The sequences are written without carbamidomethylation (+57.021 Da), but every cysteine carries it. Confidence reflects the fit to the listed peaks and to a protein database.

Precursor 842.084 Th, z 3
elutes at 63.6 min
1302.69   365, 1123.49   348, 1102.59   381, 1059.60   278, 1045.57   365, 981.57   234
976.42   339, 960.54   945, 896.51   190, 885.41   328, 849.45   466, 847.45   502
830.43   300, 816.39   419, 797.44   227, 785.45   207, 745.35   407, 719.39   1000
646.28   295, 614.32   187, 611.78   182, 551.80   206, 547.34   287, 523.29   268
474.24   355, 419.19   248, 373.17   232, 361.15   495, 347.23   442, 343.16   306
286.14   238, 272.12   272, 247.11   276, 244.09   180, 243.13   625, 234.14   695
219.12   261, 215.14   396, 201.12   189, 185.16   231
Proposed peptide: M[Oxidation]VNIGDVACFVGDAVLQGDTVISK
ID confidence: 0.99
Elemental formula: C108H178N28O37S2 | Intensity explained: 71% | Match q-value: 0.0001 | From protein: Peptidase M42 family protein (Cthe_0609, A3DD15) | Location: 137-160 | Precursor neutral mass: 2523.230 Da | Residues the ladder does not order: M1-V2, G5-D6, G12-A14, G18-D19, T20-V21, S23-K24
Explained peaks:
719.39,y7
960.54,y9
234.14,y2
847.45,y8
361.15,b3
347.23,y3
816.39,b8
745.35,b7
215.14,y4-17^2+
1302.69,y13
474.24,b4
1123.49,b10
976.42,b9
343.16,GDVA internal
830.43,y8-17
646.28,b6
547.34,y5
1059.60,y10
247.11,b2
272.12,GDV internal
219.12,a2
419.19,FVGD internal
286.14,IGD internal
373.17,GDTV internal
201.12,TV internal
244.09,GDA internal

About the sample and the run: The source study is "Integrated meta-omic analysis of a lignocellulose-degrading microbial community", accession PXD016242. Conditions of this sample: organism: SEM1b microbial consortium (Ruminiclostridium thermocellum, Coprothermobacter proteolyticus, Methanothermobacter thermautotrophicus and others); material: cells from culture; medium: spruce cellulose medium; time: 13 h. The proteins underwent trypsin digestion. MS instrument: Q Exactive | fragmentation: HCD.